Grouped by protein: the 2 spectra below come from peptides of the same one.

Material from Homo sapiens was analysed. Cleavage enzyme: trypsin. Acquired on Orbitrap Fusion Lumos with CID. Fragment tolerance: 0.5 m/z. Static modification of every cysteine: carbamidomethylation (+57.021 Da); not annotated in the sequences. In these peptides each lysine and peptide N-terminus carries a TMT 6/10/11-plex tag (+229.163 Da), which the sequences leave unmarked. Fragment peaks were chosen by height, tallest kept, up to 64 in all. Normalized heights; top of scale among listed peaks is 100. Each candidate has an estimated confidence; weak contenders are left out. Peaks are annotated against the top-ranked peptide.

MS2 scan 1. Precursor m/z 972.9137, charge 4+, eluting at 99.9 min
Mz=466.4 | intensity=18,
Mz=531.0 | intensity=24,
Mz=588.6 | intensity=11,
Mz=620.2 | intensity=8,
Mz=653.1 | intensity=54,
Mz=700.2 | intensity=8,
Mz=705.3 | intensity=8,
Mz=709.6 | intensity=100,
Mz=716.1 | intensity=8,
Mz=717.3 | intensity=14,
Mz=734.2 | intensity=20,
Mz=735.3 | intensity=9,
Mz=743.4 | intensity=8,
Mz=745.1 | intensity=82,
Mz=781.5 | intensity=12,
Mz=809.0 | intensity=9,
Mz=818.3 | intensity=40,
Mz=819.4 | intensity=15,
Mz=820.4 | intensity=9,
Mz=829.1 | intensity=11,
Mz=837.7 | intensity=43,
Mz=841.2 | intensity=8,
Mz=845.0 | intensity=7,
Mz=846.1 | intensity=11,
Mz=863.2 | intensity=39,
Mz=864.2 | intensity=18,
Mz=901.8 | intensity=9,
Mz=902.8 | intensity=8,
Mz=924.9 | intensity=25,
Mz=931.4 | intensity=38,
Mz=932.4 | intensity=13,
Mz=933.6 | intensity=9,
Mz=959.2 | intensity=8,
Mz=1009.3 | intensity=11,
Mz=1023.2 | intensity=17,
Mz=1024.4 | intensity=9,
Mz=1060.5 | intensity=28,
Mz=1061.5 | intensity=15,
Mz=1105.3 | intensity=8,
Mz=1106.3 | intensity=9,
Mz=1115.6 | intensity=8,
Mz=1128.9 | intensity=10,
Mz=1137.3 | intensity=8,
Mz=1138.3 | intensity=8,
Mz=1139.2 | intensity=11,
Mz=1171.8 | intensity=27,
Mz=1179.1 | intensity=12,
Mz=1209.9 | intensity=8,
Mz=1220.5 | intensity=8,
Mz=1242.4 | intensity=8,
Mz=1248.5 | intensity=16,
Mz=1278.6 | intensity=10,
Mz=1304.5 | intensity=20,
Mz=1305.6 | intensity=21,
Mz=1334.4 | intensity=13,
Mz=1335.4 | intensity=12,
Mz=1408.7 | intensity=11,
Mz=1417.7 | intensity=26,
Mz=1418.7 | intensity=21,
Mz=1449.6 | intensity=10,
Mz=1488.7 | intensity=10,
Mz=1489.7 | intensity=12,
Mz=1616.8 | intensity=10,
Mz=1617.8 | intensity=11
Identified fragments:
620.2 → y5
705.3 → b5
716.1 → y6-H2O
734.2 → y6
735.3 → y6 isotope
818.3 → b6
819.4 → b6 isotope
863.2 → y7
864.2 → y7 isotope
931.4 → b7
932.4 → b7 isotope
959.2 → y8-NH3
1023.2 → b17++
1060.5 → b8
1061.5 → b8 isotope
1105.3 → y9
1278.6 → b21++
1304.5 → b10
1334.4 → y12
1335.4 → y12 isotope
1417.7 → b11
1418.7 → b11 isotope
1488.7 → b12
1489.7 → b12 isotope
1616.8 → b13
1617.8 → b13 isotope
Rank 1: TAESSLLEDEIAQGEELDS[Phospho]LDGGDEIENNENDE
Certainty: 0.99

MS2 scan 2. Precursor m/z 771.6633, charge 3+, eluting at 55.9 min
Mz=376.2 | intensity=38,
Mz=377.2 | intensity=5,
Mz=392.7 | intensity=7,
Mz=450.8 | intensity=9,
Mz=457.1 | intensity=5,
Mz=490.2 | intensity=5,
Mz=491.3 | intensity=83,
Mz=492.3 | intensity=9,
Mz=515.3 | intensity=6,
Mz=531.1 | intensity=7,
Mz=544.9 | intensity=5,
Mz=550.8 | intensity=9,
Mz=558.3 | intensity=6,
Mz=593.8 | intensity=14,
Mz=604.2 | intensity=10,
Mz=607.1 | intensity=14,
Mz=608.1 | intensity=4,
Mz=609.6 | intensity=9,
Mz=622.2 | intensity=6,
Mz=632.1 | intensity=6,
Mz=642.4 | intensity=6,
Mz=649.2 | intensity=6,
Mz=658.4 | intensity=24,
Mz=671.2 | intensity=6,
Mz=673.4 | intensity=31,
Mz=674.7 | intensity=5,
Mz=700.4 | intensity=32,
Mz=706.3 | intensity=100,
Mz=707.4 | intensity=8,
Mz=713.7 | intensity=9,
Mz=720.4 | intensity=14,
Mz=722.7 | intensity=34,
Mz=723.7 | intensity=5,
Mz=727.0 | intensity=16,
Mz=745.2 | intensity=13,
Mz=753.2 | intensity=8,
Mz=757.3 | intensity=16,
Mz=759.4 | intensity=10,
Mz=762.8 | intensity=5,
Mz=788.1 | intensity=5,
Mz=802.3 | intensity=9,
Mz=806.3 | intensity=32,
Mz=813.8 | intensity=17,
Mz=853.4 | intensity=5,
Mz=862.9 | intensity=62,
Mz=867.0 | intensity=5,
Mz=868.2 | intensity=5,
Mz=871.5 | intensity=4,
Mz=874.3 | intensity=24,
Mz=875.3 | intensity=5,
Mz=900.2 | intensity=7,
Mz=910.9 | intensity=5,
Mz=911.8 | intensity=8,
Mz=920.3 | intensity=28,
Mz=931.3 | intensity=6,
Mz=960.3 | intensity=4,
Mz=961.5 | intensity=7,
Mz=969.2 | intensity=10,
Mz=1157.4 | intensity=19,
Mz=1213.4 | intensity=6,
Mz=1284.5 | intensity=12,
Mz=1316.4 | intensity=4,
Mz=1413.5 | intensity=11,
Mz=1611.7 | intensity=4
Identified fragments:
376.2 → y1
377.2 → y1 isotope
450.8 → y5++
491.3 → y2
492.3 → y2 isotope
515.3 → y6++
531.1 → b3
550.8 → y7++
558.3 → b9-H3PO4++
593.8 → b10-H3PO4++
604.2 → y3
607.1 → b9++
632.1 → b4
658.4 → b11-H3PO4++
671.2 → y10-H3PO4++
673.4 → y4-H3PO4
720.4 → y10++
722.7 → b12-H3PO4++
745.2 → b5
753.2 → y4-H2O
762.8 → b12-H2O++
802.3 → y5-H3PO4
806.3 → b13-H3PO4++
862.9 → b14-H3PO4++
874.3 → b6
875.3 → b6 isotope
900.2 → y5
911.8 → b14++
920.3 → b15-H3PO4++
960.3 → b15-H2O++
969.2 → b15++
1213.4 → b9
1284.5 → b10
1413.5 → b11
1611.7 → b13-H3PO4
Rank 1: DGETLEGS[Phospho]DAEES[Phospho]LDK
Certainty: 0.99

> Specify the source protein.
Chromodomain-helicase-DNA-binding protein 7 (CHD7, Q9P2D1).